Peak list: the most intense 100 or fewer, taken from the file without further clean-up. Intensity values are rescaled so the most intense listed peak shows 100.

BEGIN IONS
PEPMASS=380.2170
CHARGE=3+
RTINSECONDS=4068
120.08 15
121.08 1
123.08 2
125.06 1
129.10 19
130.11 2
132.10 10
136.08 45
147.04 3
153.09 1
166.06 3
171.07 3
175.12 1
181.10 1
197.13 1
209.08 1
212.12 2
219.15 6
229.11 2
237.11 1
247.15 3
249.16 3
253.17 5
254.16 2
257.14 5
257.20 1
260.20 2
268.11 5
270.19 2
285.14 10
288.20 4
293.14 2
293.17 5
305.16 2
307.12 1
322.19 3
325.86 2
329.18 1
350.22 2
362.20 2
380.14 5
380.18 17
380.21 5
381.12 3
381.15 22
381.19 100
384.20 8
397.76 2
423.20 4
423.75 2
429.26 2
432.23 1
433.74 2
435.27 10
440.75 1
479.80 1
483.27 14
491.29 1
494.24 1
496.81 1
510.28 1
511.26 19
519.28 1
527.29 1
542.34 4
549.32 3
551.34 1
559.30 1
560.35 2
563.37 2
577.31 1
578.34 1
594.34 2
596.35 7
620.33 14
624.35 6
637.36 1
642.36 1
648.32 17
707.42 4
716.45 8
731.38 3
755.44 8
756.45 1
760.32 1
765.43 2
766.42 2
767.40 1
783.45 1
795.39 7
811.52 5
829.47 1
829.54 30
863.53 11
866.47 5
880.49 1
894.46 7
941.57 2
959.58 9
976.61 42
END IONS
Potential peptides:
1) VFHPRQELI 0.98
Modified residues: none | Chemical formula: C53H83N15O13 | Theoretical neutral mass: 1137.6295 Da | Precursor error: -0.3 ppm | Bonds covered: 6 of 8 | Source protein: Coatomer subunit alpha (COPA, P53621) | Organism: Homo sapiens | Precursor neutral mass: 1137.629 Da | Order taken from the database: V1-F2, P4-R5
What each peak is:
y1: 132.10
y6: 755.44
b2: 247.15
b3: 384.20
b5: 637.36
b6: 765.43
b7: 894.46
b5-NH3: 620.33
a2: 219.15
a7: 866.47
imm. F: 120.08
imm. F iso1: 121.08
y6 iso1: 756.45
b6 iso1: 766.42

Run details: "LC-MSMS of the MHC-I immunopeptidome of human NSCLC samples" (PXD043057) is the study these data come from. Origin (species): Homo sapiens. The peptides under study were measured in the absence of a protease digestion step. For these measurements the instrument was orbitrap.